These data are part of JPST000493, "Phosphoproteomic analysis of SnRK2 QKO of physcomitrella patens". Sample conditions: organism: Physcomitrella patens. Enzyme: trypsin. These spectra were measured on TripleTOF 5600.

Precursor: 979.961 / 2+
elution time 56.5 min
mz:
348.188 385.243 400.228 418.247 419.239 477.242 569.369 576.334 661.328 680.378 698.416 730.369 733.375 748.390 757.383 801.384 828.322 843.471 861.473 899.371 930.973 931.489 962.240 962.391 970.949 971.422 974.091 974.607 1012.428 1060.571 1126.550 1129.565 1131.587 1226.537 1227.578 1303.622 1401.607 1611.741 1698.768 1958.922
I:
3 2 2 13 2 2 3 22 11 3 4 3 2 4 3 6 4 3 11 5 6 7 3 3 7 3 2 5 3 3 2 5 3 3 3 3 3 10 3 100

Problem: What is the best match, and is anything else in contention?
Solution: FLSPLSSSQLAS(+79.97)PSSQSR
Estimated confidence: 98%

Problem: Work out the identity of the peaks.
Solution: 477.242 = y4, 661.328 = y6, 828.322 = y7, 899.371 = y8, 1012.428 = y9, 1401.607 = y13, 1611.741 = y15, 1698.768 = y16, 348.188 = b3, 1060.571 = b10, 1131.587 = b11, 801.384 = y8-H3PO4, 1129.565 = y11-H3PO4, 1303.622 = y13-H3PO4, 757.383 = y15-H3PO4(2+), 930.973 = parent-H3PO4(2+), 970.949 = parent-H2O(2+), 1958.922 = parent

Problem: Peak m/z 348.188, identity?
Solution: What appears at m/z 348.188 is b3, namely the first 3 residues (FLS), charge 1+.

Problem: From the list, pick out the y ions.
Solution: y4, y6, y7, y8, y9, y13, y15 and y16.

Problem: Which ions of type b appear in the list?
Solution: b3, b10 and b11.